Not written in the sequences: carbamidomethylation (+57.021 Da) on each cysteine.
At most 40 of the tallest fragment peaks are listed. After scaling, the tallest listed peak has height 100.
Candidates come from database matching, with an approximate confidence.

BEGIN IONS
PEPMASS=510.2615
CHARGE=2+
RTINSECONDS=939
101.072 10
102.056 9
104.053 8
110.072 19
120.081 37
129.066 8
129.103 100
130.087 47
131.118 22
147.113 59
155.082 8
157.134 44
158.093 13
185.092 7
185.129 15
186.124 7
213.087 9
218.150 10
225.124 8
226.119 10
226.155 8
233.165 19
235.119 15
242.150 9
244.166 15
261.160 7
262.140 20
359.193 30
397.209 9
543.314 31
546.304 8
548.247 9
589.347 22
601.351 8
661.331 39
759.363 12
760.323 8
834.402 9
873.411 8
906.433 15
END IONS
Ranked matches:
1) LFERDPDK | very high, 99%
PTMs: none
Formula: C45H70N12O15
Theoretical neutral mass: 1018.5084 Da
Bond coverage: 6 of 7
Organism: Mus musculus
Neutral mass: 1018.508 Da
Assigned peaks:
129.103 → y1-H2O+
147.113 → y1+
130.087 → y1-NH3+
661.331 → b5+
120.081 → immonium F
359.193 → y3+
262.140 → y2+
233.165 → a2+
906.433 → y7+
759.363 → y6+
548.247 → internal-FERD
213.087 → internal-DP
102.056 → immonium E
873.411 → b7+
546.304 → b4+
261.160 → b2+
185.092 → internal-DP-CO

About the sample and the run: The biological source of the sample is Mus musculus. Experimental condition: fraction: SAX fraction pH 11. For digestion, trypsin was used. Fragmentation was carried out by HCD.